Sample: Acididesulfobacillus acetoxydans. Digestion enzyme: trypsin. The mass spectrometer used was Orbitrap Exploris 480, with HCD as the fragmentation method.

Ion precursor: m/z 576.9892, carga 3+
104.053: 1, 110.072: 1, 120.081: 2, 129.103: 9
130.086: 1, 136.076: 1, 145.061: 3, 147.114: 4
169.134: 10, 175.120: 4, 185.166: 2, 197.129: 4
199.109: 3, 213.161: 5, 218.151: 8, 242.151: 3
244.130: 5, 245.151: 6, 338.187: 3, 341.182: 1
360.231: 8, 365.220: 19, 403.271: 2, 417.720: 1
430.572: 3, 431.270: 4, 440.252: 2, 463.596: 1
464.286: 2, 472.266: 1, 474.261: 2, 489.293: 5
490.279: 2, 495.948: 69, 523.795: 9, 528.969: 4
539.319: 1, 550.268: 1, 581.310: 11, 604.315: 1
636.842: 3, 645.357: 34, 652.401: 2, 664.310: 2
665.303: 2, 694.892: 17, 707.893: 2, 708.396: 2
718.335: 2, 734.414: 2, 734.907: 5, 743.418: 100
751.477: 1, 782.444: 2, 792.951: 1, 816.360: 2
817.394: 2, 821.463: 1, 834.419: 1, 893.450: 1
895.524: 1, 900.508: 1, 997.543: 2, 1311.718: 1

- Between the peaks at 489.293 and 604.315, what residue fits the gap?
  Between the peaks lies a gap of 115.022, matching aspartate (D), for which the residue mass is 115.027.

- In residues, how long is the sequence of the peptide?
  A total of 16 residues.

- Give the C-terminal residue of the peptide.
  Arginine, i.e. R.

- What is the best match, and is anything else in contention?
  1. SGVPVKDVLVMDASRR | 99%

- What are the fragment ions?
  743.418 -> y13^2, 495.948 -> y13^3, 645.357 -> y11^2, 694.892 -> y12^2, 581.310 -> y10^2, 169.134 -> internal VP-CO, 523.795 -> y9^2, 245.151 -> y4^2, 244.130 -> b3, 734.907 -> y13-NH3^2, 213.161 -> internal VL, 489.293 -> y4, 175.120 -> y1, 528.969 -> y14^3, 197.129 -> internal VP, 145.061 -> b2, 636.842 -> y11-NH3^2, 734.414 -> y13-H2O^2, 185.166 -> internal VL-CO, 440.252 -> b5, 718.335 -> y6-NH3, 474.261 -> y8^2, 782.444 -> b8, 817.394 -> y7-NH3, 1311.718 -> b13, 821.463 -> y15^2, 604.315 -> y5, 539.319 -> internal PVKDV, 792.951 -> y14^2, 472.266 -> y4-NH3, 417.720 -> y7^2, 895.524 -> b9, 104.053 -> imm(M), 341.182 -> b4